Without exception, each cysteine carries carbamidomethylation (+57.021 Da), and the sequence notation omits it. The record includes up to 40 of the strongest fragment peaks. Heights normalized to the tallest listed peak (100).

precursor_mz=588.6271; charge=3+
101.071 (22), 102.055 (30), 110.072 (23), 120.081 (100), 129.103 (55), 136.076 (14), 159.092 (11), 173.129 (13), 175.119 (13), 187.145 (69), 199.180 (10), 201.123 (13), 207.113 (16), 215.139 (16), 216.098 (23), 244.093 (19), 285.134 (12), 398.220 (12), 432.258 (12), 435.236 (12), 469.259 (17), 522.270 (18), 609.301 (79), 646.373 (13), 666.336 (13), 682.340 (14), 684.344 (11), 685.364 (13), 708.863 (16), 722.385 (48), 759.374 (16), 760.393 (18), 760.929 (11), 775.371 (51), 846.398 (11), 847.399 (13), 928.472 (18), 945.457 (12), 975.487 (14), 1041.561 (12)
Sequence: TLGEWAGLCKIDSEGK [0.60]
Precursor neutral mass: 1762.859 Da
Assigned peaks: 187.145 (a2), 129.103 (y1-18), 775.371 (y14(2+)), 102.055 (immonium E), 759.374 (y7-17), 215.139 (b2), 682.340 (y12(2+)), 159.092 (immonium W)
Further peaks fit a co-eluting peptide: HFLAQSFNTNEDIAEKLQSPDDERK (5+), giving 285.134 (b2), 398.220 (b3), 432.258 (y3), 469.259 (b4), 684.344 (b6), 846.398 (y7), 945.457 (b8)

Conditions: Experimental condition: material: tempeh; extract: SDS lysate, S-Trap tryptic peptides. Enzymatic digestion was performed using trypsin. Data were collected with HCD fragmentation on Orbitrap Exploris 480.